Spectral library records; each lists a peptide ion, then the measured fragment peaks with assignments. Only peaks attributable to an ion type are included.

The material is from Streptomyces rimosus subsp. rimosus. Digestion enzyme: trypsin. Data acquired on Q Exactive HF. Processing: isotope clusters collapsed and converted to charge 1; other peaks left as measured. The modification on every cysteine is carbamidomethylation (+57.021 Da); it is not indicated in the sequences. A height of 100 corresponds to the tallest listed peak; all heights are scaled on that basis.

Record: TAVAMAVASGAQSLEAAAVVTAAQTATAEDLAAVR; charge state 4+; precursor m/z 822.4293
226.119 (6) (int TAA-H2O)
242.150 (9) (int AVA)
244.129 (6) (int TAA)
254.150 (8) (b3-H2O)
272.161 (28) (b3)
274.188 (8) (y2)
313.189 (8) (int AAAV)
314.170 (18) (int LEA)
325.187 (9) (b4-H2O)
343.198 (26) (b4)
345.227 (18) (y3)
373.191 (8) (int AVAM)
385.209 (17) (int LEAA)
416.263 (23) (y4)
456.228 (14) (b5-H2O)
474.242 (14) (b5)
527.266 (25) (b6-H2O)
529.347 (29) (y5)
545.277 (39) (b6)
626.331 (17) (b7-H2O)
697.368 (7) (b8-H2O)
715.379 (22) (b8)
773.418 (57) (y7)
802.423 (15) (b9)
841.426 (14) (b10-H2O)
844.454 (62) (y8)
859.432 (8) (b10)
930.474 (8) (b11)
945.503 (100) (y9)
998.525 (12) (y10-H2O)
1016.540 (63) (y10)
1099.579 (15) (y11-H2O)
1117.587 (72) (y11)
1127.555 (7) (b13-H2O)
1145.569 (42) (b13)
1227.634 (11) (y12-H2O)
1228.626 (13) (y12-NH3)
1245.648 (32) (y12)
1258.659 (27) (b14)
1298.669 (9) (y13-H2O)
1316.682 (39) (y13)
1369.710 (9) (y14-H2O)
1387.698 (7) (b15)
1387.721 (22) (y14)
1458.725 (7) (b16)
1470.757 (16) (y15-H2O)
1488.771 (29) (y15)
1587.844 (8) (y16)
Confidence: confident